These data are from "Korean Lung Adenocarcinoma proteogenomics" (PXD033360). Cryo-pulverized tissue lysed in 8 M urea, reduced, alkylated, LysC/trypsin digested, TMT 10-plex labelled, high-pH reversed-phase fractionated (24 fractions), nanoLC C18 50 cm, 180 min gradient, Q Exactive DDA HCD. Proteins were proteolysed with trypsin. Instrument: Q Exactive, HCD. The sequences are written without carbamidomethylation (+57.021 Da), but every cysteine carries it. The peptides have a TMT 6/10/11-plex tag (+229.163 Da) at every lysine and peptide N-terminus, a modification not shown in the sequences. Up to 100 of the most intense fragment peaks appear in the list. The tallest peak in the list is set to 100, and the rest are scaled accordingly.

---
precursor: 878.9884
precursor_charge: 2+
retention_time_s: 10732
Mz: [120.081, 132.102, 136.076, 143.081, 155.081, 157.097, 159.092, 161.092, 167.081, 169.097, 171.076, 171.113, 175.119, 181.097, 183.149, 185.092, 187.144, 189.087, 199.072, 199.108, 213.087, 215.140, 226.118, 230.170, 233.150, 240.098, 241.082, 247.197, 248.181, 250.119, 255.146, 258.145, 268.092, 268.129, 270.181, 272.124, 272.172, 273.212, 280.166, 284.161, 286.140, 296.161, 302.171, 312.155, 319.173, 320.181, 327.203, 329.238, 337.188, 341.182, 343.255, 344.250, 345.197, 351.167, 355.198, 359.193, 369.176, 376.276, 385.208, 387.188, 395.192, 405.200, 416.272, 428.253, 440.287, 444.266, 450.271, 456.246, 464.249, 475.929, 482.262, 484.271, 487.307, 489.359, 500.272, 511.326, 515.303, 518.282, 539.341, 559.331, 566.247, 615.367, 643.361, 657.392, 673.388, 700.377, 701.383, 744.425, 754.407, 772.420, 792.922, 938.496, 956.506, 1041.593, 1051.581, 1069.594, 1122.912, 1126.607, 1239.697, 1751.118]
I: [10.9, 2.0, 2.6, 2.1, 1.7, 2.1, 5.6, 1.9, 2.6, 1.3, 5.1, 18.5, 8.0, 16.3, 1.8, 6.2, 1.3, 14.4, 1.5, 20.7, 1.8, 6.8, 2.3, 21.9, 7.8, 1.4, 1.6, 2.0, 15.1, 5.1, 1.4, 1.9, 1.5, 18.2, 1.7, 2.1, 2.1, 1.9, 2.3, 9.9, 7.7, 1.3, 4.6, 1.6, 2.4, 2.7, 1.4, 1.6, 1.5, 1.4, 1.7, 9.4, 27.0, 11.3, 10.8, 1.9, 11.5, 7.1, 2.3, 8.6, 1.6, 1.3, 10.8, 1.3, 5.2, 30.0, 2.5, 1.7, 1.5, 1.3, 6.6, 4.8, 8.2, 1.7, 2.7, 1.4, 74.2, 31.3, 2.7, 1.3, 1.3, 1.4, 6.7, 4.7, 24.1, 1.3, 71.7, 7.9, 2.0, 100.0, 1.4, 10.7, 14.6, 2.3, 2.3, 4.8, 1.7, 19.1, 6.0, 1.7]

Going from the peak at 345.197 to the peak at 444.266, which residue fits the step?
They sit 99.069 apart, and that matches valine (V) (residue mass 99.068).

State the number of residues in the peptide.
15 residues long.

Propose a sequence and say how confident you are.
- DVAWAPSIGLPTSTI - 99%

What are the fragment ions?
772.420 b_5 | 515.303 b_3 | 701.383 b_4 | 518.282 y_5 | 444.266 b_2 | 345.197 b_1 | 673.388 a_4 | 230.170 whole tag | 199.108 internal PT | 1126.607 b_9 | 171.113 internal VA | 268.129 internal PTS-H2O | 181.097 internal PT-H2O | 956.506 b_7 | 189.087 internal TS | 355.198 internal PSIG | 416.272 a_2 | 938.496 b_7-H2O | 387.188 internal PTST | 487.307 a_3 | 744.425 a_5 | 233.150 y_2 | 286.140 internal PTS | 215.140 y_2-H2O | 185.092 internal PS | 1239.697 b_10 | 159.092 imm. W | 171.076 internal TS-H2O | 1069.594 b_8 | 302.171 y_3-H2O | 320.181 y_3 | 500.272 y_5-H2O | 167.081 internal PS-H2O | 1041.593 a_8 | 1051.581 b_8-H2O | 157.097 internal PS-CO | 754.407 b_5-H2O | 132.102 y_1 | 258.145 internal SIG | 161.092 internal TS-CO | 169.097 internal AP

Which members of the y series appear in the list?
y1, y2, y3 and y5.

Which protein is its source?
Protein SEC13 homolog (SEC13, P55735), residues 217 to 231.

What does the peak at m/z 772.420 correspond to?
The signal at m/z 772.420 is annotated b_5: the first 5 residues (DVAWA), charge 1+.

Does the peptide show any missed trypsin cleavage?
Zero missed sites.